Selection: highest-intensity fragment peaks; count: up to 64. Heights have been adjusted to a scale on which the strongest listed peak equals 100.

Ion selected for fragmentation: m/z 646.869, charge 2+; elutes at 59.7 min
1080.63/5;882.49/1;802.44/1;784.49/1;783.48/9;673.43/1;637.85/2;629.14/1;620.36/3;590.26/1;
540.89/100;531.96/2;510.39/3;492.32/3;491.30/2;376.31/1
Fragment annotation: {"y1+ +K(tmt)": 376.31, "y2+ +D": 491.30, "y3+ +E": 620.36, "y4+ +Y": 783.48, "y7+ +PTV": 1080.63, "y7++": 540.89, "b5+": 510.39, "b6+ +Y": 673.43, "b7+ +E": 802.44, "y7-H2O++": 531.96}
Possible peptides: {"IVPTVYEDK(tmt)": "confident, 99%"}
Elemental formula: C57[13C]4H98N11[15N]O18
Calculated mass: 1291.7227 Da
Cleavages seen: 5 of 8
From protein: Endoplasmic reticulum-Golgi intermediate compartment protein 1 (ERGIC1, Q969X5)
Protein positions: 191-199
Protein's organism: Homo sapiens
Order not shown by the fragments: I1-V2, P3-V5

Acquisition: The sample was prepared from Homo sapiens. The sample: strain: SH-SY5Y; material: cell lysate; extract: streptavidin enrichment of probe-labelled proteins. Proteins were proteolysed with trypsin. The mass spectrometer used was Orbitrap Fusion Lumos, with CID as the fragmentation method. MS2 resolution: low (0.5 m/z tolerance).